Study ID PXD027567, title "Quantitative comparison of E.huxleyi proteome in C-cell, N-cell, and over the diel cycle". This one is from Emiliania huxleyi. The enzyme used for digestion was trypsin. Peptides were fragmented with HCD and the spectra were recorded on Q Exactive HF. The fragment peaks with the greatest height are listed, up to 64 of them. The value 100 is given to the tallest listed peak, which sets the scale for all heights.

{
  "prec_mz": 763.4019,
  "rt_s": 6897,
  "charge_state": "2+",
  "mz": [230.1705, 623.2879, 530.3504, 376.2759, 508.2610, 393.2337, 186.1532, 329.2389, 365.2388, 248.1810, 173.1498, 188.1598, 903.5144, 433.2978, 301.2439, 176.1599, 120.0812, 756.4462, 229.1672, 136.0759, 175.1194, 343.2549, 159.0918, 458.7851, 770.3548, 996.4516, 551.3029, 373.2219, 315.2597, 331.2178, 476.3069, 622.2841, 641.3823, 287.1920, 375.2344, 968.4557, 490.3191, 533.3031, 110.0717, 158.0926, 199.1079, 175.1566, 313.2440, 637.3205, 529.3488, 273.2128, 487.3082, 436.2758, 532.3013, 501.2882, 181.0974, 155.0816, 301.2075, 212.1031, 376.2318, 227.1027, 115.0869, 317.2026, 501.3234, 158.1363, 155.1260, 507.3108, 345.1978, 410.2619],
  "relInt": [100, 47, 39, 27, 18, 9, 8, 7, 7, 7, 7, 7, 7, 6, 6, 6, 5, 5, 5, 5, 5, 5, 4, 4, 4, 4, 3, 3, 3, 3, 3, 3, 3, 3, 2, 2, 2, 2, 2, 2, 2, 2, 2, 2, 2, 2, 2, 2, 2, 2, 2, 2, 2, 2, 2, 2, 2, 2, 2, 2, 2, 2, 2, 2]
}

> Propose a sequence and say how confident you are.
[TMT6plex]-YDDFPEPGK[TMT6plex] (confidence 99%)

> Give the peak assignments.
F immonium (120.08), Y immonium (136.08), internal-PG (155.08), internal-PE-CO (199.11), internal-PE (227.10), intact tag (230.17), a1 (365.24), y1 (376.28), b1 (393.23), y2 (433.30), b2 (508.26), y3 (530.35), b3 (623.29), y4-H2O (641.38), y5 (756.45), b4 (770.35), y6 (903.51), a6 (968.46), b6 (996.45)

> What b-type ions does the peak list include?
b1, b2, b3, b4 and b6.

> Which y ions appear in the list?
y1, y2, y3, y5 and y6.